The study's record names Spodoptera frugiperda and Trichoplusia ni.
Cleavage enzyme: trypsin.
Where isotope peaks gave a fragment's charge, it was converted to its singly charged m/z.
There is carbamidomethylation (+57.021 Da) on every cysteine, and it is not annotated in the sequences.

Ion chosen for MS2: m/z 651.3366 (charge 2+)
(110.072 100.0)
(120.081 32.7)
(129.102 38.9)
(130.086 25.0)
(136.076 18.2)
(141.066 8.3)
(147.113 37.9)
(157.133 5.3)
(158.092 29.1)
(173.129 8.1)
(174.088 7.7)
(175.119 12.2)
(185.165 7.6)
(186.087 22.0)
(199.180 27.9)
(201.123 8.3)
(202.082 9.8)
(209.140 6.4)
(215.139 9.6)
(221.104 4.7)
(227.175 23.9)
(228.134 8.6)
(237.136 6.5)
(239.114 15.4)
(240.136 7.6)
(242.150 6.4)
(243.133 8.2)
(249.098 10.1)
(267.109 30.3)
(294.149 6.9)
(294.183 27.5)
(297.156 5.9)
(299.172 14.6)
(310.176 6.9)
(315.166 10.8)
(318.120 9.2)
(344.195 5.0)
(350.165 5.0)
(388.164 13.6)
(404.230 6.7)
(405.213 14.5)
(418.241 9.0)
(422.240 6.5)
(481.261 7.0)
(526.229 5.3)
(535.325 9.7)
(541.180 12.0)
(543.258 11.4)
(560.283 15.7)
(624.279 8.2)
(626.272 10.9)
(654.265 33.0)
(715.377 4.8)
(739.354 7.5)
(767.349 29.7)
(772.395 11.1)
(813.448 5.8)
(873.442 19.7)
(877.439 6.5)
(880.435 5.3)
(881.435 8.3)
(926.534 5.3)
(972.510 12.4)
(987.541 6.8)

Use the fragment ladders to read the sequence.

At charge 2+, a precursor m/z of 651.3366 gives a neutral mass of 1300.659 Da.

Reading from the C-terminal end, the y series starts at water plus a proton (19.018):
y1 147.113: +128.095 = K
y2 294.183: +147.070 = F
y3 422.240: +128.057 = Q
y4 535.325: +113.085 = L/I
The gap from the last y ion to the whole peptide (MH+) is 766.34, which corresponds to a gap, left open

b series, read from the N-terminus, beginning at a proton (1.007):
b2 267.109: +266.102 = a mass that would fit E + H
b4 541.180: +274.071 = a mass that would fit C(+57.02) + N
b5 654.265: +113.085 = L/I
b6 767.349: +113.084 = L/I
b7 880.435: +113.086 = L/I
From: last b ion; to: whole peptide (MH+ - H2O); difference: 403.22 = a gap, left open

Reading, N- to C-terminus: (266.102 Da)(274.071 Da)LLLQFK (unresolved stretches are given as masses). L = Leu or Ile.

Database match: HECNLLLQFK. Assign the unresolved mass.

- HE: calculated 266.102, observed 266.102
- C[Carbamidomethyl]N: calculated 274.074, observed 274.071
The whole peptide comes to 1300.660 Da, against 1300.659 measured.

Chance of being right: 0.99
Peak labels:
ion	m/z
immonium H	110.07
immonium F	120.08
y1-H2O	129.10
y1-NH3	130.09
y1	147.11
LL-CO internal	199.18
LL internal	227.18
NL internal	228.13
a2	239.11
LQ internal	242.15
b2-H2O	249.10
b2	267.11
y2	294.18
CNL internal	388.16
y3-H2O	404.23
y3-NH3	405.21
y3	422.24
y4	535.33
b4	541.18
a5	626.27
b5	654.27
a6	739.35
b6	767.35
b7	880.44